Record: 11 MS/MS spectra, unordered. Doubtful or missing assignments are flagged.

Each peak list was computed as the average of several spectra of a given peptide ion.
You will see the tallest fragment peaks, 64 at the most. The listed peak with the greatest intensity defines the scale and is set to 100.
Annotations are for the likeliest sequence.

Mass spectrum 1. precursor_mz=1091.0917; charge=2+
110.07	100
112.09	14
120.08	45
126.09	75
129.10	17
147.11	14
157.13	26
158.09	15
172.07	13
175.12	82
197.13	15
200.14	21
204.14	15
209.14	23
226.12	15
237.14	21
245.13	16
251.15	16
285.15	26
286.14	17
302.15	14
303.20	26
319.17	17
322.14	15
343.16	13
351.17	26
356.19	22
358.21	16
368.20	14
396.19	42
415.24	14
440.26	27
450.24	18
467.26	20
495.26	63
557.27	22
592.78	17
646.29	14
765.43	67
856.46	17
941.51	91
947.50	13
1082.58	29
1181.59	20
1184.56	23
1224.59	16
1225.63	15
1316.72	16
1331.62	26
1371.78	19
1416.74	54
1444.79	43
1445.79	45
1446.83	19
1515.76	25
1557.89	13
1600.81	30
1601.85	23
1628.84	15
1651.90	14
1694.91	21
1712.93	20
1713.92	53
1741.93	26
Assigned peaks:
ion	m/z
y1+ +R	175.12
y15+	1712.93
b3+ +NLG	285.15
b4+ +A	356.19
y1-NH3+	158.09
y15-H2O+	1694.91
a2+	200.14
precursor-NH3++	1082.58
immonium R-NH3	112.09
Rank 1: NLGAIN(+0.98)NLDELEELAILAVR
How sure: 40%
Not ruled out: NLGAINN(+0.98)LDELEELAILAVR, probability 20%
The fragments leave the site open.

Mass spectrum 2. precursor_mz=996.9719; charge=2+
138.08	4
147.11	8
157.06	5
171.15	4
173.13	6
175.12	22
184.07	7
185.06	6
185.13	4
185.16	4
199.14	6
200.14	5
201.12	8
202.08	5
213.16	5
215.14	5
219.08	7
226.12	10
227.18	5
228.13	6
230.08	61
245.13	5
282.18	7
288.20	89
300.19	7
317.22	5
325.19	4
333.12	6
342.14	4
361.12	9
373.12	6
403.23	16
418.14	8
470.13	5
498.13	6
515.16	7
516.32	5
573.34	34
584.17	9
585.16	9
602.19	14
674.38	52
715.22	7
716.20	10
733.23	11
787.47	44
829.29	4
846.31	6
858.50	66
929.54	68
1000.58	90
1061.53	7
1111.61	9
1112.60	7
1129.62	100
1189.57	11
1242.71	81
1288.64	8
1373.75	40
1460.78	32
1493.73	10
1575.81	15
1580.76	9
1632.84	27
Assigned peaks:
ion	m/z
y1+ +R	175.12
y2+ +L	288.20
y3+ +D	403.23
y4+ +L	516.32
y5+ +G	573.34
y6+ +T	674.38
y7+ +L	787.47
y8+ +A	858.50
y9+ +A	929.54
y10+ +A	1000.58
y11+ +E	1129.62
y12+ +L	1242.71
y13+ +M	1373.75
y14+ +S	1460.78
y15+ +N(+0.98)	1575.81
y16+ +G	1632.84
b2+ +N(+0.98)N	230.08
b3+ +M	361.12
b4+ +G	418.14
y11-H2O+	1111.61
y11-NH3+	1112.60
b5-H2O+	515.16
b6-H2O+	602.19
b7-H2O+	733.23
b8-H2O+	846.31
a2+	202.08
a3+	333.12
AL internal	185.13
LT internal	215.14
SM internal	219.08
ML internal	245.13
Rank 1: N(+0.98)NMGN(+0.98)SMLEAAALTGLDLR
How sure: 65%
Not ruled out: NN(+0.98)MGN(+0.98)SMLEAAALTGLDLR, probability 30%
The fragments leave the site open.

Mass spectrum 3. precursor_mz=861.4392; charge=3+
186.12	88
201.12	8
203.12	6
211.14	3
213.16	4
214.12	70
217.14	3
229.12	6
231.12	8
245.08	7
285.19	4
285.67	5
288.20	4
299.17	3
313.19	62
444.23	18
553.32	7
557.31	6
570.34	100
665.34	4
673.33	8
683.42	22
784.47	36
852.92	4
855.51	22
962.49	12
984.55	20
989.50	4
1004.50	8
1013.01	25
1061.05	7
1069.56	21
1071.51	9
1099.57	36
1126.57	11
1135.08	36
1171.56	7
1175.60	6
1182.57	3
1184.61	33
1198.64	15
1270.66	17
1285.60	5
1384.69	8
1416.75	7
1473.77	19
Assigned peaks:
ion	m/z
y2+ +LR	288.20
y5+ +PAN	570.34
y5++	285.67
y6+ +L	683.42
y7+ +T	784.47
y8+ +A	855.51
y9+ +E	984.55
y10+ +D	1099.57
y11+ +V	1198.64
y13+ +FA	1416.75
y14+ +G	1473.77
b2+ +NV	214.12
b3+ +V	313.19
b4+ +M	444.23
b5+ +I	557.31
y19-H2O++	1004.50
y20-H2O++	1061.05
y21-H2O++	1126.57
a2+	186.12
a3+	285.19
VM-CO internal	203.12
LP internal	211.14
VM internal	231.12
DE internal	245.08
ANL internal	299.17
Rank 1: NVVMITAQN(+0.98)HGFAVDEATLPANLR
How sure: 60%
Not ruled out: N(+0.98)VVMITAQNHGFAVDEATLPANLR, probability 35%
The fragments leave the site open.

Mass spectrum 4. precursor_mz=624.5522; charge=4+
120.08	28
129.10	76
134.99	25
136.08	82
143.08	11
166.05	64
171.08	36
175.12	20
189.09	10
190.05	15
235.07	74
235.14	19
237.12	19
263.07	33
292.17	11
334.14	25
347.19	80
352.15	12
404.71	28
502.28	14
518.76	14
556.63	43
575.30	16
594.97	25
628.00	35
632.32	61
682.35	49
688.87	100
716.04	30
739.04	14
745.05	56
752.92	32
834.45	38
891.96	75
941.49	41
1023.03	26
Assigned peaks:
ion	m/z
y1+ +R	175.12
y5++	347.19
y6++ +D	404.71
y8++ +LD	518.76
y9++ +L	575.30
y10++ +N	632.32
y11++ +I	688.87
y12++ +K	752.92
y12+++	502.28
y13++ +Y	834.45
y13+++	556.63
y14++ +D	891.96
y14+++	594.97
y15++ +V	941.49
y15+++	628.00
y16++ +Y	1023.03
y16+++	682.35
y17+++ +T	716.04
y18+++ +S	745.05
b2+ +N(+0.98)M(+15.99)	263.07
a2+	235.07
ST-H2O internal	171.08
ST internal	189.09
YK internal	292.17
STY-H2O internal	334.14
STY internal	352.15
immonium F	120.08
immonium Y	136.08
Rank 1: N(+0.98)M(+15.99)STYVDYKINLLDDNRFTR
How sure: 99%
Not ruled out: none

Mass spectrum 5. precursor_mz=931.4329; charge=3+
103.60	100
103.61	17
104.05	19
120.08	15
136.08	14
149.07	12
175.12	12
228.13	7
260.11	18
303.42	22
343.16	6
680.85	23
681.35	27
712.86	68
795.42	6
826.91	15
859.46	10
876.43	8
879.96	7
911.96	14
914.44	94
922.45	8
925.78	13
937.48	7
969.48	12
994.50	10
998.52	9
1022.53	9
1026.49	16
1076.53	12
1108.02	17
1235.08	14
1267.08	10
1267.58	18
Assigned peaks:
ion	m/z
y1+ +R	175.12
y11++	712.86
y13++ +ID	826.91
y14++ +V	876.43
y15++ +A	911.96
y16++ +D	969.48
y17++ +N	1026.49
y18++ +Y	1108.02
y21++ +GNF	1267.08
b2+ +MQ	260.11
y11-CH4SO++	680.85
y15-CH4SO++	879.96
y16-CH4SO++	937.48
y17-CH4SO++	994.50
y21-CH4SO++	1235.08
precursor-NH3+++	925.78
immonium M	104.05
immonium F	120.08
immonium Y	136.08
y11-CH4SO++ isotope	681.35
y21++ isotope	1267.58
Rank 1: MQGNFYNDAVIDPYMLERAEIM(+15.99)R
How sure: 45%
Not ruled out: MQGNFYNDAVIDPYM(+15.99)LERAEIMR, probability 40%
The fragments leave the site open.

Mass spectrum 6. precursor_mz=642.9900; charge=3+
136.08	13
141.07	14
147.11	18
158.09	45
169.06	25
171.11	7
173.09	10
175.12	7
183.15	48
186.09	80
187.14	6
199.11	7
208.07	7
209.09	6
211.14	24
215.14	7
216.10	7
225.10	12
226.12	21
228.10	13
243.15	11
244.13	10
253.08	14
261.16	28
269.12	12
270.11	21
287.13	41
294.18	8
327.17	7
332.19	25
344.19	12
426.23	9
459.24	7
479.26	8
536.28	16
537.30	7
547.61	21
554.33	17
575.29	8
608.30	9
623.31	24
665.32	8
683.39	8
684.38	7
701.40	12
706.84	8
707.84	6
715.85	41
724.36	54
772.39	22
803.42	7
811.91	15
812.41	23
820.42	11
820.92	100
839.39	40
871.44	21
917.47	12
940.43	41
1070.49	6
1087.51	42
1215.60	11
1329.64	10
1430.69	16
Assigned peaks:
ion	m/z
y1+ +K	147.11
y2+ +N	261.16
y3+ +A	332.19
y4+ +F	479.26
y5+ +G	536.28
y6+ +S	623.31
y7+ +T	724.36
y8+ +N(+0.98)	839.39
y9+ +T	940.43
y10+ +F	1087.51
y11+ +K	1215.60
y11++	608.30
y12+ +N	1329.64
y12++	665.32
y13+ +T	1430.69
y13++	715.85
y14++ +I	772.39
y15++ +P	820.92
y15+++	547.61
y16++ +T	871.44
b2+ +NA	186.09
b3+ +T	287.13
y2-H2O+	243.15
y2-NH3+	244.13
y13-H2O++	706.84
y15-H2O++	811.91
y15-NH3++	812.41
b2-NH3+	169.06
b3-H2O+	269.12
b3-NH3+	270.11
a2+	158.09
TP-CO internal	171.11
AT internal	173.09
PI-CO internal	183.15
IT-CO internal	187.14
TP internal	199.11
PI internal	211.14
IT internal	215.14
TN internal	216.10
TNK internal	344.19
PITN internal	426.23
PITNK internal	554.33
PITNKF internal	701.40
Rank 1: NATPITNKFTN(+0.98)TSGFANK
How sure: 99%
Not ruled out: none

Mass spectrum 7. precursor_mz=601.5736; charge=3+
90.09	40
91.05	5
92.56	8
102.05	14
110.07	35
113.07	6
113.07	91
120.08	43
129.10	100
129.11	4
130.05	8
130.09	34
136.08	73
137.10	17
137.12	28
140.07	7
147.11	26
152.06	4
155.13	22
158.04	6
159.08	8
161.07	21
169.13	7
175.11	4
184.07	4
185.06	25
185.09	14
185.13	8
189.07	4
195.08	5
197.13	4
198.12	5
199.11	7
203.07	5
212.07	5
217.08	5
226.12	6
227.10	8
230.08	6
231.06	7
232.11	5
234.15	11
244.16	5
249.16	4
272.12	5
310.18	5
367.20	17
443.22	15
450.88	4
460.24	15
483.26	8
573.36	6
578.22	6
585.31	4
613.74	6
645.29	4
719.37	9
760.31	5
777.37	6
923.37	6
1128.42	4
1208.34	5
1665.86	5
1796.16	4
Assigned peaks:
ion	m/z
y1+ +K	147.11
y2+ +Y	310.18
y3+ +G	367.20
y5+ +YD	645.29
y6+ +D	760.31
y7+ +Y	923.37
b2+ +N(+0.98)N(+0.98)	231.06
y1-H2O+	129.10
y1-NH3+	130.09
a2+	203.07
immonium E	102.05
immonium Y	136.08
Rank 1: N(+0.98)N(+0.98)ETTSCKYDYDGYK
How sure: 99%
Not ruled out: none

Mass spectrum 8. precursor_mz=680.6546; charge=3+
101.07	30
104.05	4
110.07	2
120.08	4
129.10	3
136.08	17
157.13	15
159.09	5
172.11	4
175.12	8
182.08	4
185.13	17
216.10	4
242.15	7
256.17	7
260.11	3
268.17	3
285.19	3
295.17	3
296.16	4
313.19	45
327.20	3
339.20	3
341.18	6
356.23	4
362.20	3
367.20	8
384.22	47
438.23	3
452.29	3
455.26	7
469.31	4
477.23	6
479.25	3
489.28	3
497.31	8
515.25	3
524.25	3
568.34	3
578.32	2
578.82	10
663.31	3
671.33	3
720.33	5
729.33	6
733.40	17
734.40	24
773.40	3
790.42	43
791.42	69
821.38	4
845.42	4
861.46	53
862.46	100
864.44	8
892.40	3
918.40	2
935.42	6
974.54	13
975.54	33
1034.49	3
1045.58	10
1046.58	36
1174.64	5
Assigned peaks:
ion	m/z
y4+	362.20
y5+ +N(+0.98)	477.23
y6+ +W	663.31
y7+ +G	720.33
y8+ +T	821.38
b2+ +MQ	260.11
b8+	729.33
b9+ +Y	892.40
y1-H2O+	129.10
y9-H2O+	918.40
immonium Q	101.07
immonium M	104.05
immonium Y	136.08
immonium W	159.09
Rank 1: MQAAGAQAYLVN(+0.98)TGWN(+0.98)GTGK
How sure: 90%
Not ruled out: none

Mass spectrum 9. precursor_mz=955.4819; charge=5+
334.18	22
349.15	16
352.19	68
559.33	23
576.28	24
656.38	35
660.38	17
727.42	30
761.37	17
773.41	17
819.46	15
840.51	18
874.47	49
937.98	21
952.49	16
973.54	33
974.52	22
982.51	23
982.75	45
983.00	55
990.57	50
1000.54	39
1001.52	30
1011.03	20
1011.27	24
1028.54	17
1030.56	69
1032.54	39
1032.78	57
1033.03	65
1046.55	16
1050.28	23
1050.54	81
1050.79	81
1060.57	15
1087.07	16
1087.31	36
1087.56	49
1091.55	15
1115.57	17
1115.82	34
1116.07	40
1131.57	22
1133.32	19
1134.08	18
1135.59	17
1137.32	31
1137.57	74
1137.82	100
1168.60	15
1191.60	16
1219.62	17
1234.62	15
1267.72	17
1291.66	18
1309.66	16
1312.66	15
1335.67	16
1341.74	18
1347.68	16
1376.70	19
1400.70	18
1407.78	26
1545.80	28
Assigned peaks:
ion	m/z
y5+	559.33
y6+ +P	656.38
y7+ +A	727.42
y8+ +I	840.51
y9+ +C(+57.02)	1000.54
y10+ +M	1131.57
y12+ +GF	1335.67
y14+ +PL	1545.80
y14++	773.41
y23++	1234.62
y36+++	1309.66
b5+	576.28
Rank 1: NLSNFASLGSEC(+57.02)TVDRELKALAQAMHQAGKPLGFMC(+57.02)IAPAMLPK
How sure: 90%
Not ruled out: none

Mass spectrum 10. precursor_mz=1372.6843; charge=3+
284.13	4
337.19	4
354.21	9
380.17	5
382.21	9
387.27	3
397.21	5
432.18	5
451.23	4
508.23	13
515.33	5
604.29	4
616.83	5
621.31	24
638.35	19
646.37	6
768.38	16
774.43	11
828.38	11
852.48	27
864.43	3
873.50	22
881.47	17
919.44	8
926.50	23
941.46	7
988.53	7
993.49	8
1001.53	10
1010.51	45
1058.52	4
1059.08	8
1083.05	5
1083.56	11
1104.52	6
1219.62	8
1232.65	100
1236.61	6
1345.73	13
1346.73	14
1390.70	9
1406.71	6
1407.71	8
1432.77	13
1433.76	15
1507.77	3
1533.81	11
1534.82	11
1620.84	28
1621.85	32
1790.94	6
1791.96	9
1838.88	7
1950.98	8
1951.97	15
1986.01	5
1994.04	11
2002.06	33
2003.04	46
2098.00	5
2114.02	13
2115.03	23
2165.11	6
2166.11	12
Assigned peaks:
ion	m/z
y3+ +IVR	387.27
y4+ +Q	515.33
y5+ +M	646.37
y6+ +Q	774.43
y7+ +V	873.50
y8+ +D	988.53
y10+ +PF	1232.65
y10++	616.83
y11+ +L	1345.73
y12+ +S	1432.77
y13+ +T	1533.81
y14+ +S	1620.84
y16+ +GI	1790.94
y18+ +PN(+0.98)	2003.04
y19+ +Y	2166.11
y19++	1083.56
b3+ +NQH	380.17
b4+ +Q	508.23
b5+ +I	621.31
b6+ +F	768.38
b7+ +L	881.47
b8+ +E	1010.51
b10+ +PE	1236.61
b12+ +GL	1406.71
b13+ +T	1507.77
b16++ +SNE	919.44
b17+ +I	1950.98
b18+ +Y	2114.02
y18-NH3+	1986.01
b5-NH3+	604.29
b7-NH3+	864.43
b8-NH3+	993.49
PEG internal	284.13
PEGL internal	397.21
TSNE internal	432.18
y11+ isotope	1346.73
b12+ isotope	1407.71
y12+ isotope	1433.76
y13+ isotope	1534.82
y14+ isotope	1621.85
y16+ isotope	1791.96
b17+ isotope	1951.97
b18+ isotope	2115.03
Rank 1: NQHQIFLEPEGLTSNEIYPN(+0.98)GISTSLPFDVQMQIVR
How sure: 85%
Not ruled out: NQHQIFLEPEGLTSN(+0.98)EIYPNGISTSLPFDVQMQIVR, probability 10%
The fragments leave the site open.

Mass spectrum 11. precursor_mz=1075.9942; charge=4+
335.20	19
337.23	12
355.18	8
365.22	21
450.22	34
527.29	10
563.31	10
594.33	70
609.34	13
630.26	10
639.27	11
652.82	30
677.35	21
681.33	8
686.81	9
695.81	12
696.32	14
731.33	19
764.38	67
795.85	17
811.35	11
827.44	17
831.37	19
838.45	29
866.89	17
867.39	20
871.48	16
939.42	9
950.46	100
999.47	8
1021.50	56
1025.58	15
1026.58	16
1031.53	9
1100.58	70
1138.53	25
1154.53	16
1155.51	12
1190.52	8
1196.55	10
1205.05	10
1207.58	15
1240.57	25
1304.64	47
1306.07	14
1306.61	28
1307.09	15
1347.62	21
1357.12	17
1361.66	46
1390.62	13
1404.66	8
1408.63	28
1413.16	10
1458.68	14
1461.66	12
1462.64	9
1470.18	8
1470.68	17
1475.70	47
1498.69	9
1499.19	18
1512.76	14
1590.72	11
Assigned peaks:
ion	m/z
y3+ +TSK	335.20
y4+ +D	450.22
y5+ +I	563.31
y6+ +N	677.35
y7+ +S	764.38
y8+ +W	950.46
y9+ +A	1021.50
y10+ +W	1207.58
y11+ +P	1304.64
y11++	652.82
y12+ +G	1361.66
y12++	681.33
b7+	811.35
b11++	639.27
b12+ +I	1390.62
b12++	695.81
b13+ +A	1461.66
b13++	731.33
b14++ +E	795.85
b15++ +A	831.37
b16++ +A	866.89
b21++	1154.53
b22++ +T	1205.05
b23++ +A	1240.57
b26++ +MTI	1413.16
b27++ +N(+0.98)	1470.68
b28++ +G	1499.19
y13-H2O+	1458.68
b11-H2O++	630.26
b12-H2O++	686.81
b22-NH3++	1196.55
b25-H2O++	1347.62
b26-NH3++	1404.66
PWA internal	355.18
b12++ isotope	696.32
b16++ isotope	867.39
Rank 1: NKHMNADTDYSIAEAAFNKGETAMTIN(+0.98)GPWAWSNIDTSK
How sure: 85%
Not ruled out: NKHMNADTDYSIAEAAFN(+0.98)KGETAMTINGPWAWSNIDTSK, probability 15%
The fragments leave the site open.

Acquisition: The sample comes from Escherichia coli. Fragmentation: HCD.